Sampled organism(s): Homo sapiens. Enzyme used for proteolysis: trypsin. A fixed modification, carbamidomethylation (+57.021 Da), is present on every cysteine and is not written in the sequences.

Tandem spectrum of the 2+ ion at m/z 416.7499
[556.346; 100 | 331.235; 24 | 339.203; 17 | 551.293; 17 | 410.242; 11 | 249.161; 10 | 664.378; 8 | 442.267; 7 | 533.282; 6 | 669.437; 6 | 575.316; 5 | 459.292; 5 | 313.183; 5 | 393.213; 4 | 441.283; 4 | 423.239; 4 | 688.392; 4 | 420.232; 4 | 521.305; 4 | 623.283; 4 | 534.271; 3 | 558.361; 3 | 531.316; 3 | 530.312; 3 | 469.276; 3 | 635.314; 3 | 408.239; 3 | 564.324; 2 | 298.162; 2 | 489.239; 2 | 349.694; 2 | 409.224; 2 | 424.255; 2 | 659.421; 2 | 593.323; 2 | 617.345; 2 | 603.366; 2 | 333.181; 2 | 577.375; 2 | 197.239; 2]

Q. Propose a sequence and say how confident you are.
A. YLPQLAK - fairly high

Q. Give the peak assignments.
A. 249.161 [a2] | 331.235 [y3] | 339.203 [int. LPQ] | 408.239 [parent-NH3^2] | 410.242 [int. PQLA] | 441.283 [y4-H2O] | 442.267 [y4-NH3] | 459.292 [y4] | 556.346 [y5] | 669.437 [y6]

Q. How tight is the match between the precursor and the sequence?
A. The theoretical m/z is 416.7500, which gives an error of -0.2 ppm.

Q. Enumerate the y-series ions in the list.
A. y3, y4, y5 and y6.